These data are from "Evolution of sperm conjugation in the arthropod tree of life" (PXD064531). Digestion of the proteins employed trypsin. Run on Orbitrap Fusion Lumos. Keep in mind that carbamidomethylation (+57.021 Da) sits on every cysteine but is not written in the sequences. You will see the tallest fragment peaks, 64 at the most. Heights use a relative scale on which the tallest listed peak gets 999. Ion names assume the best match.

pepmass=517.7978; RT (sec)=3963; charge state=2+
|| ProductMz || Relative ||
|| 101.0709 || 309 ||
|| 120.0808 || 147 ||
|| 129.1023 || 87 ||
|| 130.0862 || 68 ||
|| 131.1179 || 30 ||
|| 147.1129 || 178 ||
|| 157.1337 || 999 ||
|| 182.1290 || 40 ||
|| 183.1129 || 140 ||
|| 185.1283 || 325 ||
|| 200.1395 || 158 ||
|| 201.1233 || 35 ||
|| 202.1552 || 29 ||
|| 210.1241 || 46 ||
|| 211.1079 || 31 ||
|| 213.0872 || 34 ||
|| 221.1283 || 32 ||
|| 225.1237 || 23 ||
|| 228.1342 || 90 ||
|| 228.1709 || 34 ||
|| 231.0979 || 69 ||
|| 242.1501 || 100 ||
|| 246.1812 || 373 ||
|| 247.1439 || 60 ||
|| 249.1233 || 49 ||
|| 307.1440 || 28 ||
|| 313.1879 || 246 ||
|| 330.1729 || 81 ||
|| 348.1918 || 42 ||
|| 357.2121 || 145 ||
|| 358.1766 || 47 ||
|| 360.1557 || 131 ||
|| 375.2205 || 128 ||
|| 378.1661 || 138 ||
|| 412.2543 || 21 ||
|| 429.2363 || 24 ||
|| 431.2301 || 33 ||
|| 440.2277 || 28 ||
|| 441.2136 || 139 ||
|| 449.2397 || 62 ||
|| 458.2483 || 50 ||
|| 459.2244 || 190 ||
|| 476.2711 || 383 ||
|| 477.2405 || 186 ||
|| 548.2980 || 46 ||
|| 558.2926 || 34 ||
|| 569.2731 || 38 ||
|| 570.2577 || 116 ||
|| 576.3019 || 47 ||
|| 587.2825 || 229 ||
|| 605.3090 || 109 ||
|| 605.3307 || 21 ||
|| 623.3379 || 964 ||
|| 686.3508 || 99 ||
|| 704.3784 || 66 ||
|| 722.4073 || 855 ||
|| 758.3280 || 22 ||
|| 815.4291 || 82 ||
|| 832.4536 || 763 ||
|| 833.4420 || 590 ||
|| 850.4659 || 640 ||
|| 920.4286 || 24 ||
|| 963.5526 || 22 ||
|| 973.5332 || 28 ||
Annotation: 147.11 is y1, 246.18 is y2, 375.22 is y3, 476.27 is y4, 623.34 is y5, 722.41 is y6, 850.47 is y7, 963.55 is y8, 185.13 is b2, 313.19 is b3, 412.25 is b4, 129.10 is y1-H2O, 130.09 is y1-NH3, 228.17 is y2-H2O, 357.21 is y3-H2O, 605.33 is y5-H2O, 832.45 is y7-H2O, 833.44 is y7-NH3, 157.13 is a2, 200.14 is internal QV-CO, 213.09 is internal TE-H2O, 221.13 is internal FT-CO, 228.13 is internal QV, 231.10 is internal TE, 242.15 is internal LQ, 247.14 is internal VF, 249.12 is internal FT, 348.19 is internal VFT, 360.16 is internal FTE-H2O, 378.17 is internal FTE, 101.07 is imm. Q, 120.08 is imm. F
Possible sequences:
- ALQVFTEVK [99%]
PTMs: none
Molecular formula: C48H79N11O14
Monoisotopic mass: 1033.5808 Da
Matched intensity: 79%
From protein: ATP synthase subunit b (g.19717, A0A1B6FY04)
Measured neutral mass: 1033.581 Da